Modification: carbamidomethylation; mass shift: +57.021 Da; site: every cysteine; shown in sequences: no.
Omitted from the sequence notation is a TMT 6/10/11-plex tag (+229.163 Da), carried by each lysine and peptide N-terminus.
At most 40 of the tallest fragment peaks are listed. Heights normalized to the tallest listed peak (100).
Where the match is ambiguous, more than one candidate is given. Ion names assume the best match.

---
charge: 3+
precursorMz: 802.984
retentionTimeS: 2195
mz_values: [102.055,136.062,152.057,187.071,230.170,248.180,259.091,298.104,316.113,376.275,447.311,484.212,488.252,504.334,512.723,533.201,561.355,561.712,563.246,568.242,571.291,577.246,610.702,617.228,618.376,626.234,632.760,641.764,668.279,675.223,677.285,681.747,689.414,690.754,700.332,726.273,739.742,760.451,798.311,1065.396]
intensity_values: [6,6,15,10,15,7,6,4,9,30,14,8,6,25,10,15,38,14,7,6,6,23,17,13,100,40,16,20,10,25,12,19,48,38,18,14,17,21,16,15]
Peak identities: 102.055 is imm E, 187.071 is internal EG, 230.170 is tag ion, 259.091 is internal EE, 298.104 is internal EGE-H2O, 316.113 is internal EGE, 376.275 is y1, 447.311 is y2, 488.252 is b2, 504.334 is y3, 561.355 is y4, 571.291 is b3-H3PO4, 618.376 is y5, 689.414 is y6, 700.332 is b4-H3PO4, 760.451 is y7, 798.311 is b4
Call: EET[+79.9663]ES[+79.9663]S[+79.9663]EGEEAAAGGGAK
P(correct): 0.98
Modifications: phosphorylation on T3, phosphorylation on S5 and phosphorylation on S6
Intensity explained: 50%
Cleavages seen: 9 of 17
Protein match: Ceramide synthase 2 (CERS2, Q96G23)
Taxon: Homo sapiens
Precursor neutral mass: 2405.930 Da
Stretches of unproven order: E1-E2, T3-E4, S5-A11

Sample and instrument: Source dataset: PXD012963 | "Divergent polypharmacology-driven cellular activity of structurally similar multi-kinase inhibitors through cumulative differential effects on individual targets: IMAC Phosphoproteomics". Sample from Homo sapiens. The sample: strain: NCI-H1155; material: cells; health: lung cancer cell line; dose: 1 µM; time: 3 h; extract: IMAC phosphopeptide enrichment; tmt channels: DMSO vehicle, foretinib, cabozantinib (duplicates each). The peptides result from digestion with trypsin. Mass spectrometer: Q Exactive.